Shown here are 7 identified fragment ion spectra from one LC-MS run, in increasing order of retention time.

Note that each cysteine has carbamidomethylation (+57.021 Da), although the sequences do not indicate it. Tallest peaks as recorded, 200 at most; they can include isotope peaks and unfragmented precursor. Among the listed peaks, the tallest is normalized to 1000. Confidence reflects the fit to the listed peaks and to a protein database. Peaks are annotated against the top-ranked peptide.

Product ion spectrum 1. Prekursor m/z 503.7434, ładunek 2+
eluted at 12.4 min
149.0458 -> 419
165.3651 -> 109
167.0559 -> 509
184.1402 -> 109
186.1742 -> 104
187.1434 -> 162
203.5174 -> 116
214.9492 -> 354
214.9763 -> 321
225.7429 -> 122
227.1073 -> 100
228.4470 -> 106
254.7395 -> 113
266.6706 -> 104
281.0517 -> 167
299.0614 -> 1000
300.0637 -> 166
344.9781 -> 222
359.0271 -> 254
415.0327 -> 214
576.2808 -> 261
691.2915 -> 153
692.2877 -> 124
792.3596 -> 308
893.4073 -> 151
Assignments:
a2: 187.1434
y5: 576.2808
y6: 691.2915
y7: 792.3596
y8: 893.4073
Candidate: ITTDEGSQR
How sure: 99%
Could also be: none
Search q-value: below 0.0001 | Neutral mass: 1005.472 Da

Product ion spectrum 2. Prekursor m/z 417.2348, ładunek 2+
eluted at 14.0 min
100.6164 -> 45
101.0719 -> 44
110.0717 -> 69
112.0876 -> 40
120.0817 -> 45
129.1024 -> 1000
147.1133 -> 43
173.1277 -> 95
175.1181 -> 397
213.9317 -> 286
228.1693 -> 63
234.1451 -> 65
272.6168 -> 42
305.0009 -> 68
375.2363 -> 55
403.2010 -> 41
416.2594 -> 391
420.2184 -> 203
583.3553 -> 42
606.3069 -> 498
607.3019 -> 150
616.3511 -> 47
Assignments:
immonium R-NH3: 112.0876
y1: 175.1181
b2: 228.1693
y4-NH3: 403.2010
y4: 420.2184
y5: 606.3069
Candidate: VKWTGSR
How sure: 95%
Could also be: none
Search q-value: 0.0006 | Neutral mass: 832.455 Da

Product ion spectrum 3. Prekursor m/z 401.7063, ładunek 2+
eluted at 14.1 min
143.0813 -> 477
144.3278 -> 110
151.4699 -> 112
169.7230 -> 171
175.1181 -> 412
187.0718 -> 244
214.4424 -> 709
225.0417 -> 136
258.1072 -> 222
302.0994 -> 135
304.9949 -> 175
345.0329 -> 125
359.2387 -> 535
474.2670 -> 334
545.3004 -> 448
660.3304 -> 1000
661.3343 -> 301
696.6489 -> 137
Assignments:
b2: 143.0813
y1: 175.1181
int. AD: 187.0718
b3: 258.1072
int. DAD: 302.0994
y3: 359.2387
y4: 474.2670
y5: 545.3004
y6: 660.3304
y6 13C: 661.3343
Candidate: AADADLAR
How sure: 95%
Could also be: none
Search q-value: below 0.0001 | Neutral mass: 801.398 Da

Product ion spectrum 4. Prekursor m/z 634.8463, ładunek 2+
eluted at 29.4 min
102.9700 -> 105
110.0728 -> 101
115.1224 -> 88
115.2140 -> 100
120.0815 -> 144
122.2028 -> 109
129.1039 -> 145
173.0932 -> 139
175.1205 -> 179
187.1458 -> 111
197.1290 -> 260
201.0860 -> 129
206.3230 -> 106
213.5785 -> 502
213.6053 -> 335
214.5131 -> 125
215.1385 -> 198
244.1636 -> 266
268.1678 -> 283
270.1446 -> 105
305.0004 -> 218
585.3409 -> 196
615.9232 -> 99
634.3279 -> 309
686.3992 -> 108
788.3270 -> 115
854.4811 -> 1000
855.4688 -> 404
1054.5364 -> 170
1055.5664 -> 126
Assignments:
int. TA: 173.0932
y1: 175.1205
a2: 187.1458
b2-H2O: 197.1290
b2: 215.1385
b3-H2O: 268.1678
int. PAT: 270.1446
y5: 585.3409
y8: 854.4811
Candidate: LTAEPATPAELR
How sure: 90%
Could also be: none
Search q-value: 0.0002 | Neutral mass: 1267.678 Da

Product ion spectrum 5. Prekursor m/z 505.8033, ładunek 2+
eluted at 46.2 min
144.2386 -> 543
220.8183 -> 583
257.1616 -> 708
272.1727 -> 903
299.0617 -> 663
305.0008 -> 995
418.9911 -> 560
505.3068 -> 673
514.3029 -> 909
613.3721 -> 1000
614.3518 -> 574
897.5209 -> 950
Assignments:
y2: 272.1727
y4: 514.3029
y5: 613.3721
y9: 897.5209
Candidate: LGGGLVEIPR
How sure: 90%
Could also be: none
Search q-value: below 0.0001 | Neutral mass: 1009.592 Da

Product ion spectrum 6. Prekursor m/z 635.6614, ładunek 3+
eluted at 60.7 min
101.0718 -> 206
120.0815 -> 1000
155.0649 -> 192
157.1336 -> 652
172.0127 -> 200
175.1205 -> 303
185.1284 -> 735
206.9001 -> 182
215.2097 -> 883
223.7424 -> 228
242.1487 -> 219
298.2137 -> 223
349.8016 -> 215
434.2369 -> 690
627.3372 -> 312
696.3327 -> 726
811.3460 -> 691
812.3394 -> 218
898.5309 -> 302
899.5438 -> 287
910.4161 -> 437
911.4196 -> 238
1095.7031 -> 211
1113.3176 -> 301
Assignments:
immonium Q: 101.0718
immonium F: 120.0815
a2: 157.1336
y1: 175.1205
b2: 185.1284
int. AAV: 242.1487
b3: 298.2137
y4: 434.2369
y6: 696.3327
y8: 910.4161
y8 13C: 911.4196
Candidate: AILAAAVEGAQVDFDTASR
How sure: 90%
Could also be: none
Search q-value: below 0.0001 | Neutral mass: 1903.962 Da

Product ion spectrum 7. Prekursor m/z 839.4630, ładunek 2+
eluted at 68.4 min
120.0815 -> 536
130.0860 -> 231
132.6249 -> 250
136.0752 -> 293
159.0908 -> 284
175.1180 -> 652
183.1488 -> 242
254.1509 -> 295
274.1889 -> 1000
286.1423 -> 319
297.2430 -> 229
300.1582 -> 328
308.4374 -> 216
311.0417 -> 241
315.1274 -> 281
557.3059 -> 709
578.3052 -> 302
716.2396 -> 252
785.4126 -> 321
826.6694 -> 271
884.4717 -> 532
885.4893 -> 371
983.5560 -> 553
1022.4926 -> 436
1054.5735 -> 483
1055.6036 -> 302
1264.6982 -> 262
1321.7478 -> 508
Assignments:
y1: 175.1180
y2: 274.1889
b3: 286.1423
int. LDA: 300.1582
y5: 557.3059
y7: 785.4126
y8: 884.4717
y9: 983.5560
y10: 1054.5735
y13: 1321.7478
Candidate: ADVAGPLAVVLDAPDVR
How sure: 99%
Could also be: none
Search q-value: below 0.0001 | Neutral mass: 1676.911 Da

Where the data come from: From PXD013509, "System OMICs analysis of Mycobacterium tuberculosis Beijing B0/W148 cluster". The sample comes from Mycobacterium tuberculosis. Cells grown statically in Middlebrook 7H9 with OADC, bead-beating lysis, SDS/DTT, 1D SDS-PAGE, in-gel trypsin digestion (fractionated or total load), C18 cleanup; nano-LC C18 with Q Exactive HF, data-dependent top-25 HCD. Recorded for this sample: material: cells; medium: Middlebrook 7H9 with OADC; extract: whole-cell lysate, in-gel trypsin digest. Protein cleavage by trypsin.